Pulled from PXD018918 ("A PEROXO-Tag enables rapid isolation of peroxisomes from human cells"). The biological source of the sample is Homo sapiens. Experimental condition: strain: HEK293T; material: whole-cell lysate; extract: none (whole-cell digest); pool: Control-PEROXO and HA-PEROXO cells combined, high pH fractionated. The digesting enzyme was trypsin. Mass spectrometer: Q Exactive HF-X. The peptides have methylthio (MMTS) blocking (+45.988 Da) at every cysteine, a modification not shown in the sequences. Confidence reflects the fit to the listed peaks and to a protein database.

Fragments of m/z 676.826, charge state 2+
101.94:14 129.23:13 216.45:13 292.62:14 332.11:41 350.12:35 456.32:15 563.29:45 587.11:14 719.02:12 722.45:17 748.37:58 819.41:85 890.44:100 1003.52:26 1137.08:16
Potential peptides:
* CSILAAANPAYGR - highly likely
Mods: only the fixed ones
Monoisotopic mass: 1351.6377 Da
Intensity explained: 75%
Bonds covered: 5 of 12
Protein's organism: Homo sapiens
Measured neutral mass: 1351.637 Da
Matched peaks: 332.11 [b3-H2O] | 350.12 [b3] | 563.29 [y5] | 748.37 [y7] | 819.41 [y8] | 890.44 [y9] | 1003.52 [y10]